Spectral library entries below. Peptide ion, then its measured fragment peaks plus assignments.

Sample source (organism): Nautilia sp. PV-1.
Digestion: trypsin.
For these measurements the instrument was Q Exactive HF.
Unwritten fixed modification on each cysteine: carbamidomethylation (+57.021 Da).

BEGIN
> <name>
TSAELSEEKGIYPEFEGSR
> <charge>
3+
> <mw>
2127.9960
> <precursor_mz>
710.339
# mz	rel_int	label
116.071	0.047
129.102	0.126
136.076	0.219	imm. Y
143.081	0.076
161.092	0.206	a2
171.076	0.257	b2-H2O
189.087	0.173	b2
199.107	0.042	PE-CO internal
201.087	0.109	AE internal
217.082	0.048	SE internal
227.102	0.043	PE internal
240.134	0.084
242.113	0.267	b3-H2O
260.123	0.043	b3
288.119	0.031	SAE internal
319.172	0.157	y3
389.166	0.114	b4
407.313	0.035
411.193	0.448	y7++
448.215	0.079	y4
595.283	0.303	y5
641.823	0.146	y11++
644.322	0.090
724.326	0.197	y6
757.413	0.038
770.869	0.043	y13++
807.383	0.079
814.380	0.144	y14++
821.377	1.000	y7
870.919	0.149	y15++
926.940	0.047	y16-NH3++
935.444	0.117	y16++
970.961	0.162	y17++
984.440	0.380	y8
1014.475	0.107	y18++
1032.482	0.140	b10
1097.526	0.094	y9
1145.562	0.127	b11
1154.545	0.399	y10
1282.640	0.098	y11
END
Assignment confidence: 0.99